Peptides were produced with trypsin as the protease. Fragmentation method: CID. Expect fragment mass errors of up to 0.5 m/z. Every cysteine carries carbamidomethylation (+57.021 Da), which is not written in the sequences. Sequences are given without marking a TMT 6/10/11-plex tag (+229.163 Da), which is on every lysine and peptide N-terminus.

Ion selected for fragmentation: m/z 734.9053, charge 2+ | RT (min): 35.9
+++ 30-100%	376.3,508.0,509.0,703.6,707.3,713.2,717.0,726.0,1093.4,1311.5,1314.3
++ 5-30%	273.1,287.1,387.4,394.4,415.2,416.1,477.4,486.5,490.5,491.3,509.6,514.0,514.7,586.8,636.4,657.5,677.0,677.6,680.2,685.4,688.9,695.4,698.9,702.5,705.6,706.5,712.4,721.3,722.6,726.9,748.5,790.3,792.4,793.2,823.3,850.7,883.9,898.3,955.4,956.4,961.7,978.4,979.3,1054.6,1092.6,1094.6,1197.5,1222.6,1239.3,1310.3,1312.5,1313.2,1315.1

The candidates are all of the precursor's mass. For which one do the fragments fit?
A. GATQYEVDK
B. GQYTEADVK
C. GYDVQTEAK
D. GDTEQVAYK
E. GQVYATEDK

Best fit: E
Matches (b and y ions) = 5 for A, 6 for B, 5 for C, 3 for D and 13 for E.

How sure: 99%
Peak identities:
* 376.3 = y1
* 491.3 = y2
* 721.3 = y4
* 792.4 = y5
* 955.4 = y6
* 1054.6 = y7
* 287.1 = b1
* 415.2 = b2
* 748.5 = b5
* 978.4 = b7
* 1093.4 = b8
* 726.0 = parent-H2O++
* 979.3 = b7 M+1
* 1094.6 = b8 M+1